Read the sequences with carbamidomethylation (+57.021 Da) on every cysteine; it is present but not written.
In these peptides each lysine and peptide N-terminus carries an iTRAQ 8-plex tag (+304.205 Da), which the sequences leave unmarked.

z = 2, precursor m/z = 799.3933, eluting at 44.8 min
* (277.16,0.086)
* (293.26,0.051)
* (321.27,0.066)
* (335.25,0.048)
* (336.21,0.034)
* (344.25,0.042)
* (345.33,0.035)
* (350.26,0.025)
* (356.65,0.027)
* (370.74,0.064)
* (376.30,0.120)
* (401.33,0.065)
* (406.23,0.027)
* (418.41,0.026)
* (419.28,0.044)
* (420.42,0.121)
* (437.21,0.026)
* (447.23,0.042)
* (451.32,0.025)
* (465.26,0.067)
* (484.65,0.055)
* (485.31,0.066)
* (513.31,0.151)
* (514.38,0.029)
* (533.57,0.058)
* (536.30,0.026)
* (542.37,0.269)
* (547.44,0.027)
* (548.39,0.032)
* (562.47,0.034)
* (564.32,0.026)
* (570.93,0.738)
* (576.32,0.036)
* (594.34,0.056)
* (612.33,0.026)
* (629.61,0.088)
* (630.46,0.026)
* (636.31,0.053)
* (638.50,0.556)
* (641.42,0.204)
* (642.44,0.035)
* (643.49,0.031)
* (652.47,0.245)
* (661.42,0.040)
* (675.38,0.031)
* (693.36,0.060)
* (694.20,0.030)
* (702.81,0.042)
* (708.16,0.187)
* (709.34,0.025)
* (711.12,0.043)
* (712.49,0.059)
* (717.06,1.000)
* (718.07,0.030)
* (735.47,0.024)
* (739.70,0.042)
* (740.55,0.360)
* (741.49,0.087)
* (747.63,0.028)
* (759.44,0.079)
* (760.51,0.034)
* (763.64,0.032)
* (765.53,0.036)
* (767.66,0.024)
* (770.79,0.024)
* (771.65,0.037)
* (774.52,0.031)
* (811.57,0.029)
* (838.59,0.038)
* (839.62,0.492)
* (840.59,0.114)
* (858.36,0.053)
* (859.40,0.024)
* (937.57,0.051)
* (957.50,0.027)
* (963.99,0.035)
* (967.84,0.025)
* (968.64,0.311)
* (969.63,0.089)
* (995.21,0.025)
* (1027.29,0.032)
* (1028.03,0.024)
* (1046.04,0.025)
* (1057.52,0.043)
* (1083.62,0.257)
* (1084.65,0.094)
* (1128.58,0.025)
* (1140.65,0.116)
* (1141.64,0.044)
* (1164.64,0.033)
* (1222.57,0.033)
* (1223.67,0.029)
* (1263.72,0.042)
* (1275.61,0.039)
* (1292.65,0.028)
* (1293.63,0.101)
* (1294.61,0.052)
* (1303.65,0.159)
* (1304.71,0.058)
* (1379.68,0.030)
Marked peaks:
mz,ion
717.06,b10²⁺
570.93,b8²⁺
839.62,b5
740.55,b4
968.64,b6
542.37,b7²⁺
1083.62,b7
652.47,b9²⁺
641.42,b3
1303.65,b9
513.31,b2
420.42,b5²⁺
376.30,b1
1140.65,b8
840.59,b5+i
1084.65,b7+i
969.63,b6+i
741.49,b4+i
277.16,y2-H2O
712.49,a4
1304.71,b9+i
858.36,y7
1141.64,b8+i
642.44,b3+i
1222.57,y10
1223.67,y10+i
811.57,a5
514.38,b2+i
957.50,y8
859.40,y7+i
Match: AHQVVEDGYEF
Chance of being right: 0.99
PTMs: only the fixed ones | Calculated mass: 1596.7727 Da | Error: -0.4 ppm | Explained intensity: 61%

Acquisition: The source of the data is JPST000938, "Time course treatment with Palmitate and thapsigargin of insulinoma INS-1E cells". The biological material was derived from Rattus rattus. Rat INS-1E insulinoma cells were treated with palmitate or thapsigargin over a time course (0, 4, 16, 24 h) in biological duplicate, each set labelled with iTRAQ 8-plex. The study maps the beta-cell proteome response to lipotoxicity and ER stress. Sample details: material: INS-1E insulinoma cells; strain: INS-1E. Enzyme used for proteolysis: trypsin. Which instrument and fragmentation? LTQ Orbitrap Velos and CID. MS2 resolution: low (0.5 m/z tolerance).